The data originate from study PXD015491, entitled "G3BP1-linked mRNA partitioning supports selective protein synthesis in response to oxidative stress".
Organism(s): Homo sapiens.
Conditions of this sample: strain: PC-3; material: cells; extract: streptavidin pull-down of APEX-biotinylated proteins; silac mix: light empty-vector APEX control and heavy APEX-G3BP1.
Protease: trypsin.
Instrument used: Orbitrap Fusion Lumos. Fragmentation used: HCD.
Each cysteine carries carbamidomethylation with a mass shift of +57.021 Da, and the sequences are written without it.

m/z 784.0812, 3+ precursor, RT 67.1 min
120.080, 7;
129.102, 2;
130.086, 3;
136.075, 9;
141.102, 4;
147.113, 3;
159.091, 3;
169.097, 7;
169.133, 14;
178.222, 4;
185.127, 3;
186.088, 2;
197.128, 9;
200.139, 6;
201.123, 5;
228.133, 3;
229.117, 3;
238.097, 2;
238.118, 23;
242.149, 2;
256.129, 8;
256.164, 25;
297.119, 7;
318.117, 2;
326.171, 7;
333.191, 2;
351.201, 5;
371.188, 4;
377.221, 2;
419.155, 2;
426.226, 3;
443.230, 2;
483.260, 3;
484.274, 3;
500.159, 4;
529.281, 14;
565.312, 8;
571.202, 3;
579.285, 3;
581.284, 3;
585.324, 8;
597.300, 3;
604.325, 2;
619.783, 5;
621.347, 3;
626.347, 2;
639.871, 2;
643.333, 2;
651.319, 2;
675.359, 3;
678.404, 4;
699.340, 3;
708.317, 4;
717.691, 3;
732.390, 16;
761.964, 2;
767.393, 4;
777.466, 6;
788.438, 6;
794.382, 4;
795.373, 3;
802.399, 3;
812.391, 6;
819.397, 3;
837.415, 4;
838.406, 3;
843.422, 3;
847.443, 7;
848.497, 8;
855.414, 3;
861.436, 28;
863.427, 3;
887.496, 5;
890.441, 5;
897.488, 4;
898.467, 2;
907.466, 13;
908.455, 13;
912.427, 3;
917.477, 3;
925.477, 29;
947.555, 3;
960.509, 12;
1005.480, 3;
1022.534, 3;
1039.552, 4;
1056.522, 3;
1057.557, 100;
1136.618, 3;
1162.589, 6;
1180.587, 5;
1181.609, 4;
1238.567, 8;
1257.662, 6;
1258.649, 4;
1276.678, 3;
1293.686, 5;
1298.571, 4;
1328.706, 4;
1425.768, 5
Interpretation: ASGPGLNASGIPASLPVEFTIDAR(+10), probability 0.99
Mods: a heavy SILAC label on R24; Theoretical neutral mass: 2349.2204 Da; Error: +0.6 ppm; Share of listed intensity explained: 67%; Protein match: Filamin-C (FLNC, Q14315); Position in protein: 1544-1567; Protein's organism: Homo sapiens; Precursor neutral mass: 2349.222 Da; Order taken from the database: A1-L6, A8-G10
Assigned peaks: y1 (185.127) | y2 (256.164) | y3 (371.188) | y4 (484.274) | y5 (585.324) | y6 (732.390) | y7 (861.436) | y8 (960.509) | y9 (1057.557) | y9^2 (529.281) | y11 (1257.662) | y12 (1328.706) | y13 (1425.768) | b6 (483.260) | b7 (597.300) | b10 (812.391) | b11 (925.477) | b12 (1022.534) | b14 (1180.587) | b15 (1293.686) | y7-H2O (843.422) | y9-H2O (1039.552) | b7-H2O (579.285) | b8-NH3 (651.319) | b10-H2O (794.382) | b10-NH3 (795.373) | b11-H2O (907.466) | b11-NH3 (908.455) | b12-NH3 (1005.480) | b14-H2O (1162.589) | b15-NH3 (1276.678) | PA-CO internal (141.102) | PA internal (169.097) | PV-CO internal (169.133) | NA internal (186.088) | PV internal (197.128) | LN-CO internal (200.139) | SL internal (201.123) | LN internal (228.133) | VE internal (229.117) | PAS-H2O internal (238.118) | PAS internal (256.129) | PVE internal (326.171) | F immonium (120.080)